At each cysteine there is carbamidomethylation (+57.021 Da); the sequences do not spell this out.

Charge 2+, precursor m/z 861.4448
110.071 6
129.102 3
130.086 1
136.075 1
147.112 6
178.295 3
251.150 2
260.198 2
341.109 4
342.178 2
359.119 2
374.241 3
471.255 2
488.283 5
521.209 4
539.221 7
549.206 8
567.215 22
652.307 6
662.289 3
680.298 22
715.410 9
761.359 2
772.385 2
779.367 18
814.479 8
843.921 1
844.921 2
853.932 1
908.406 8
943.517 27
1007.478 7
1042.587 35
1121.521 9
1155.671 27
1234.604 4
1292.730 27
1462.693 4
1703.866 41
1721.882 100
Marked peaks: 147.11 y1, 260.20 y2, 374.24 y3, 488.28 y4, 715.41 y6, 814.48 y7, 943.52 y8, 1042.59 y9, 1155.67 y10, 1292.73 y11, 359.12 b3, 567.22 b5, 680.30 b6, 779.37 b7, 908.41 b8, 1007.48 b9, 1121.52 b10, 1234.60 b11, 1462.69 b13, 129.10 y1-H2O, 130.09 y1-NH3, 471.26 y4-NH3, 341.11 b3-H2O, 549.21 b5-H2O, 662.29 b6-H2O, 761.36 b7-H2O, 539.22 a5, 652.31 a6, 1721.88 precursor, 251.15 int. HL, 342.18 int. NLN, 110.07 imm. H
Call: ENDAHLVEVNLNNIK, probability 99%
Molecular formula: C73H120N22O26
Calculated mass: 1720.8744 Da
Matched intensity: 87%
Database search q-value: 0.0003

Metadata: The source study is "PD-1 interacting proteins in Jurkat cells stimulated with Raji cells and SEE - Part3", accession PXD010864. The sample was obtained from Homo sapiens. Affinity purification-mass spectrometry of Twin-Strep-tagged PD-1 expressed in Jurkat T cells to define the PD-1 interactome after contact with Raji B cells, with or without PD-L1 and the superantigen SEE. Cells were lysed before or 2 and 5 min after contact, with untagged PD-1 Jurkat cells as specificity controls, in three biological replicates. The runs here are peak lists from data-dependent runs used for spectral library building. Jurkat-Raji cell pellets lysed in n-dodecyl-beta-maltoside buffer; PD-1-OST complexes purified on Strep-Tactin Sepharose and eluted with D-biotin; trypsin digestion; Orbitrap Fusion Lumos DDA with HCD for spectral library, quantification by SWATH-MS. Conditions of this sample: strain: Jurkat T cells with Raji B cells; material: cell lysate; extract: Strep-Tactin affinity purification of PD-1 complexes. The digesting enzyme was trypsin. Which instrument? Orbitrap Fusion Lumos. Note that fragments of known charge are reported as if singly charged.